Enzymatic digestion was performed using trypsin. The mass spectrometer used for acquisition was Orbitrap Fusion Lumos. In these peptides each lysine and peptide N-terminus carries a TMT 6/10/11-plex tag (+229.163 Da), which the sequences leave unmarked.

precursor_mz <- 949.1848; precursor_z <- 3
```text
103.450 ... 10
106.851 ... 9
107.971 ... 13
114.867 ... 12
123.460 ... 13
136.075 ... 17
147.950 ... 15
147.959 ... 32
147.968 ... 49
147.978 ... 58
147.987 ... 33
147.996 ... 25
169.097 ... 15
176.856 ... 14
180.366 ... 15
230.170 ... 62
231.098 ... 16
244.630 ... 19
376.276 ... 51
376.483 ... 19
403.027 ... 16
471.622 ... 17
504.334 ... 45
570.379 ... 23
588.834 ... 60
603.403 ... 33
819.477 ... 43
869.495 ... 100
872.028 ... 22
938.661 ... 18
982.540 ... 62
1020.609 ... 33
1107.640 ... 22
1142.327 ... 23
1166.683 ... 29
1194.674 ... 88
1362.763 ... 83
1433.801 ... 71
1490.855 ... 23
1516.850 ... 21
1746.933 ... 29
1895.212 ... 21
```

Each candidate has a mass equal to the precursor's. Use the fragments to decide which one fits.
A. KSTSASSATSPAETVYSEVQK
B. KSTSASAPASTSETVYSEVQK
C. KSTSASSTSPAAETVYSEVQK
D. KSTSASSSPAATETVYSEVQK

Pick D, KSTSASSSPAATETVYSEVQK. Matches (b and y ions) = 7 for A, 6 for B, 7 for C and 10 for D.

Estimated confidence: 0.99
Peaks accounted for:
ion	m/z
y1	376.276
y2	504.334
y3	603.403
y5	819.477
y6	982.540
b6	1020.609
b7	1107.640
b8	1194.674
b10	1362.763
b11	1433.801
b8-H2O²⁺	588.834
b12-H2O	1516.850
b14-H2O	1746.933
a8	1166.683
internal-PA	169.097
internal-TE	231.098
imm Y	136.075
intact tag	230.170